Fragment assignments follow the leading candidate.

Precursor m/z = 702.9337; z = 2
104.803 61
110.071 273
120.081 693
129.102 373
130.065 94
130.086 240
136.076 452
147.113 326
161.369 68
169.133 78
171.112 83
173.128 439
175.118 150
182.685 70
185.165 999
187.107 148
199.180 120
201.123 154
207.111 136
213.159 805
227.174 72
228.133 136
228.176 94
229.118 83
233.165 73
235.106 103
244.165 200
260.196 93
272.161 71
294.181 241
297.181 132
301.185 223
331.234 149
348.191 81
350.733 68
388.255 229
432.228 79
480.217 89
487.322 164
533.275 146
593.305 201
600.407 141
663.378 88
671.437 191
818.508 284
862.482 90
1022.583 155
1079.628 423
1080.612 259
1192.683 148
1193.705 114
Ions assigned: 147.11 = y1, 331.23 = y3, 388.26 = y4, 487.32 = y5, 600.41 = y6, 671.44 = y7, 818.51 = y8, 1079.63 = y11, 213.16 = b2, 129.10 = y1-H2O, 130.09 = y1-NH3, 201.12 = y2-NH3, 185.17 = a2, 171.11 = internal LG, 199.18 = internal LL-CO, 227.17 = internal LL, 228.13 = internal LGG, 120.08 = F immonium
Best hit: VLLGGFFALVGLAK (prob. 99%)
Monoisotopic mass: 1403.8541 Da
Mass error: -0.9 ppm
Taxon: Homo sapiens
Neutral mass: 1403.853 Da
Order not fixed by the main ion series: V1-L2, G4-F6, L12-A13

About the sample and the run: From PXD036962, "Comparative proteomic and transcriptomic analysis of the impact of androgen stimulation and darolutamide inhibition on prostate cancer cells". organism=Homo sapiens. Digested with trypsin. Setup: Q Exactive Plus, HCD.